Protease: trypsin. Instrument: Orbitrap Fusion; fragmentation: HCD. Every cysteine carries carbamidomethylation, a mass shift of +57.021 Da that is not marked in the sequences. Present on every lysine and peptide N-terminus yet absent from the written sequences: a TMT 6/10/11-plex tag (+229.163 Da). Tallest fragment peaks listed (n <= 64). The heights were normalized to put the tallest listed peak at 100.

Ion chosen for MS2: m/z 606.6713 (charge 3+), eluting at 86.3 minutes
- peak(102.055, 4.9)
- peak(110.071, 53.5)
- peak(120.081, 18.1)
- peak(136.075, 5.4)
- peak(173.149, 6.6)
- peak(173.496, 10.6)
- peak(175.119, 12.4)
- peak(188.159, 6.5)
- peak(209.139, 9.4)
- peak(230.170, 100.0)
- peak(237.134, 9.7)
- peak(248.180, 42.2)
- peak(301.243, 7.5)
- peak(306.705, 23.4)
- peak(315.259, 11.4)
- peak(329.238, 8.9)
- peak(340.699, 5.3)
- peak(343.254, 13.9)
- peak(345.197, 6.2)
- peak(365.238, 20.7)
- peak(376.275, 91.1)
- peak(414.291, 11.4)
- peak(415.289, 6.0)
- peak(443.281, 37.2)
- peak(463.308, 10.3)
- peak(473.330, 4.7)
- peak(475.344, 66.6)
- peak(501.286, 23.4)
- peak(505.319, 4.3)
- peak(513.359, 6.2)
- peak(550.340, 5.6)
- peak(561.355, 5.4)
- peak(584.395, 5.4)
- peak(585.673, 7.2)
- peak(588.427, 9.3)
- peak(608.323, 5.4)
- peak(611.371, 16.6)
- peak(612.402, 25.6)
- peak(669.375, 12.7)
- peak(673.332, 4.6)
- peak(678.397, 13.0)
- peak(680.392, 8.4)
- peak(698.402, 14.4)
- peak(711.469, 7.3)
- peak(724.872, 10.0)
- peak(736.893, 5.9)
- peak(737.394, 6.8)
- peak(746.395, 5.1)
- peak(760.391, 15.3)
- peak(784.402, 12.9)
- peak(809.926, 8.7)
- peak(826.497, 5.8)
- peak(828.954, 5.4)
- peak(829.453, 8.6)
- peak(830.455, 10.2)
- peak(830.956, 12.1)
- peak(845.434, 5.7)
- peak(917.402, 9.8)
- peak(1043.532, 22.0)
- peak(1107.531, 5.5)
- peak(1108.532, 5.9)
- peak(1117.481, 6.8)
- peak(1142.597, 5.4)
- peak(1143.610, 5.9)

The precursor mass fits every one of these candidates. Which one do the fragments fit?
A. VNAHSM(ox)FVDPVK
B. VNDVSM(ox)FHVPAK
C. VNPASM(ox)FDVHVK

(C)

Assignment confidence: confident, 99%
Explained peaks: immonium H (110.071) | immonium F (120.081) | int VH-CO (209.139) | whole tag (230.170) | int VH (237.134) | a1 (301.243) | y3(2+) (306.705) | b1 (329.238) | y1 (376.275) | a2 (415.289) | b2 (443.281) | y2 (475.344) | b4 (611.371) | y3 (612.402) | b5-H2O (680.392) | b5 (698.402) | y4 (711.469) | y5 (826.497) | b6 (845.434) | b8-CH4SO (1043.532) | b8 (1107.531) | b8 isotope (1108.532) | b9-CH4SO (1142.597) | b9-CH4SO isotope (1143.610)